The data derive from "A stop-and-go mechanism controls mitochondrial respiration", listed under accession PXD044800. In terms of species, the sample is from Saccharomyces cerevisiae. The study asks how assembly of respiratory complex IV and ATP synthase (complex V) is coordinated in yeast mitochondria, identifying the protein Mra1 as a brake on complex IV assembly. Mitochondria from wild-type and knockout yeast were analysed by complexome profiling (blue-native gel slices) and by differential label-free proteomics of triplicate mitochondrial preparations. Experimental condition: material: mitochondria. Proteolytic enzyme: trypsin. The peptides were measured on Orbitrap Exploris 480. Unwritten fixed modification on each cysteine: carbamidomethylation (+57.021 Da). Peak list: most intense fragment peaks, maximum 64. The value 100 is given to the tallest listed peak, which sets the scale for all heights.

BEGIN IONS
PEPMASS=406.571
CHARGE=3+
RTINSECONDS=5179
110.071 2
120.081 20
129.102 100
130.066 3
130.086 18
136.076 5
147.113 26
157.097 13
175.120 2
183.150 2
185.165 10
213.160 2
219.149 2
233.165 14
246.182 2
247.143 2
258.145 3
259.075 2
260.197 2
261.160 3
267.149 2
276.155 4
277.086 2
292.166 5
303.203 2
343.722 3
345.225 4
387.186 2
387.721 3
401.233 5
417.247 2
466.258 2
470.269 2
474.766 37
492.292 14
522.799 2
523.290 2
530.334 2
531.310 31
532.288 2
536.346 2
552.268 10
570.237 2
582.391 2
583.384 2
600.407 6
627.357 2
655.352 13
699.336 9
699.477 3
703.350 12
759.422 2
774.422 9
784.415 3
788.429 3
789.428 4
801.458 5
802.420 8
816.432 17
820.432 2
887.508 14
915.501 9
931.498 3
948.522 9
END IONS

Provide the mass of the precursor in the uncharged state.
Evaluating 3 × (m/z − 1.00728) gives 1216.691 Da.

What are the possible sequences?
GVIFDRINGVK
P(correct): 99%
Close rivals: none in contention

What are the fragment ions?
129.10 -> a2 | 474.77 -> y8 2+ | 531.31 -> y9 2+ | 147.11 -> y1 | 120.08 -> imm. F | 130.09 -> y1-NH3 | 887.51 -> a8 | 233.17 -> internal-IF-CO | 157.10 -> b2 | 185.17 -> internal-VI-CO | 948.52 -> y8 | 915.50 -> b8 | 401.23 -> b7 2+ | 801.46 -> b7 | 261.16 -> internal-IF | 931.50 -> y8-NH3 | 343.72 -> y6 2+ | 466.26 -> y8-NH3 2+ | 246.18 -> y2 | 522.80 -> y9-NH3 2+ | 213.16 -> internal-VI | 530.33 -> y5 | 532.29 -> internal-IFDR | 417.25 -> b4 | 303.20 -> y3

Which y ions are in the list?
y1, y2, y3, y5, y6, y8 and y9.